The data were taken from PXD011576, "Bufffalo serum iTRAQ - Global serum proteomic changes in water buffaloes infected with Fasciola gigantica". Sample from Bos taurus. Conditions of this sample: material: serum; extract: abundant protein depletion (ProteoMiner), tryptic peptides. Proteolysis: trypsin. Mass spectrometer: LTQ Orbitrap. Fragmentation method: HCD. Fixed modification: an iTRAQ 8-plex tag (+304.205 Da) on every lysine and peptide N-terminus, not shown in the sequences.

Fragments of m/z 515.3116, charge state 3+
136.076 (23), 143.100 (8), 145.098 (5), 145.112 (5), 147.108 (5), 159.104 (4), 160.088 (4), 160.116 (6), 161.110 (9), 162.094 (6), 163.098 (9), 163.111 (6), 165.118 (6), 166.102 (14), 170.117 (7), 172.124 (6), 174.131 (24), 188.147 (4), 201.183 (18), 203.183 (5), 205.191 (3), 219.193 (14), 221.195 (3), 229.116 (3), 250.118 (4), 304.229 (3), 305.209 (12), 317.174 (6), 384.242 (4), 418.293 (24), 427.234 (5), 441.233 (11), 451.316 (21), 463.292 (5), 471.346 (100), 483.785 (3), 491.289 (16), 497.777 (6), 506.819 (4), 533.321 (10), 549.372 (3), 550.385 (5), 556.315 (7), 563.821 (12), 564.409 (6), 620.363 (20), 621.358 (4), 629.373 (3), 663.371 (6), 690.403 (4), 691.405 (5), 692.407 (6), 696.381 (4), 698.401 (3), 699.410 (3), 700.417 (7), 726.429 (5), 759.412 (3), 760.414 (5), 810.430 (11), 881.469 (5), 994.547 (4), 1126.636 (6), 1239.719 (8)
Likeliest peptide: LPNTELVK, carrying a sodium ion in place of a proton (+21.982 Da) at an undetermined site (prob. 40%); alternatively something else (prob. 60%)
Fragment assignments: 305.209 (cleaved tag), 418.293 (b1), 451.316 (y1), 550.385 (y2), 563.821 (y7++), 881.469 (b5), 994.547 (b6), 1126.636 (y7)